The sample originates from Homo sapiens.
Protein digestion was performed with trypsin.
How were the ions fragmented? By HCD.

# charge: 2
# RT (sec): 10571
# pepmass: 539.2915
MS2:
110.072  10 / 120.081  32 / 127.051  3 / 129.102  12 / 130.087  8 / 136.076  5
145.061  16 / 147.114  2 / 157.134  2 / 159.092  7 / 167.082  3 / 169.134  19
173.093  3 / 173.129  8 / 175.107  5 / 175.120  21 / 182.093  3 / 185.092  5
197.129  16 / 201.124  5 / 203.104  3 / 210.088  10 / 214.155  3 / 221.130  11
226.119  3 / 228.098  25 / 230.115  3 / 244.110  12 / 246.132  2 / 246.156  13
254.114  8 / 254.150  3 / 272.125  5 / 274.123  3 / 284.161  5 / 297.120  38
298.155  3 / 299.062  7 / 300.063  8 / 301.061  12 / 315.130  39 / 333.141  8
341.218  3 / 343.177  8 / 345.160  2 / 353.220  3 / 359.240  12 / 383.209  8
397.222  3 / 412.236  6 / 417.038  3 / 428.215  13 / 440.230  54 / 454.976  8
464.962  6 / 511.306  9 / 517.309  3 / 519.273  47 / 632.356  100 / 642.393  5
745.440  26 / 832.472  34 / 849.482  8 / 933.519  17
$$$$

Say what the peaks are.
632.356 y5, 519.273 y4, 315.130 b3-H2O, 832.472 y7, 745.440 y6, 228.098 b2-H2O, 175.120 y1, 933.519 y8, 145.061 b1, 246.156 y2, 428.215 b4-H2O, 359.240 y3, 173.129 SI-CO internal, 333.141 b3, 201.124 SI internal, 274.123 LC(cam) internal, 345.160 C(cam)LA internal

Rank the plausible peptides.
(carb)-TTSILC(cam)LAR
Chance of being right: 0.99

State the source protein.
Replication factor C subunit 2 (RFC2, P35250), residues 83 to 91.

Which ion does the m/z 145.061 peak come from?
m/z 145.061 is assigned as b1, that is, the first residue (T), charge 1+.

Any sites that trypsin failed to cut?
No, none.

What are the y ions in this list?
y1, y2, y3, y4, y5, y6, y7 and y8.